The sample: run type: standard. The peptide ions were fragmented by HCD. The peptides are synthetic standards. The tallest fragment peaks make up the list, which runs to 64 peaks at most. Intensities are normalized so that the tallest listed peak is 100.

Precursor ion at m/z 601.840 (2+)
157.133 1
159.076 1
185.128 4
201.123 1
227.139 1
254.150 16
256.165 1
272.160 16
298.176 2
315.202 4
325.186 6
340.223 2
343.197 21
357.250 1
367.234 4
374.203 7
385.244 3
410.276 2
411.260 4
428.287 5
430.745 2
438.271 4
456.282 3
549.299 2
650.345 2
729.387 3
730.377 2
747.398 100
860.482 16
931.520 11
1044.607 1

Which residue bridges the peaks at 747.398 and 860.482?
Here the gap is 113.084, a match for leucine or isoleucine (L/I) with its residue mass of 113.084.

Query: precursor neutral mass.
Subtract 1.00728 from the m/z and multiply the result by 2: 1201.665 Da.

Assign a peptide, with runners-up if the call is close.
ASLALPTSSLSR
Certainty: almost certain, 99%

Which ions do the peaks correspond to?
549.299 (y5+); 650.345 (y6+); 747.398 (y7+); 374.203 (y7++); 860.482 (y8+); 430.745 (y8++); 931.520 (y9+); 1044.607 (y10+); 159.076 (b2+); 272.160 (b3+); 343.197 (b4+); 456.282 (b5+); 729.387 (y7-H2O+); 730.377 (y7-NH3+); 254.150 (b3-H2O+); 325.186 (b4-H2O+); 438.271 (b5-H2O+); 315.202 (a4+); 428.287 (a5+); 157.133 (int LA-CO); 185.128 (int LA); 201.123 (int SL); 385.244 (int SLAL)

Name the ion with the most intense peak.
m/z 747.398 corresponds to y7+, i.e. the last 7 residues (PTSSLSR), charge 1+.

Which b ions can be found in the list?
b2, b3, b4 and b5.

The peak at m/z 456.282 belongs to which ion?
Peak m/z 456.282 -> b5+: the first 5 residues (ASLAL), charge 1+.

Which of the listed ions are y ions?
y5, y6, y7, y8, y9 and y10.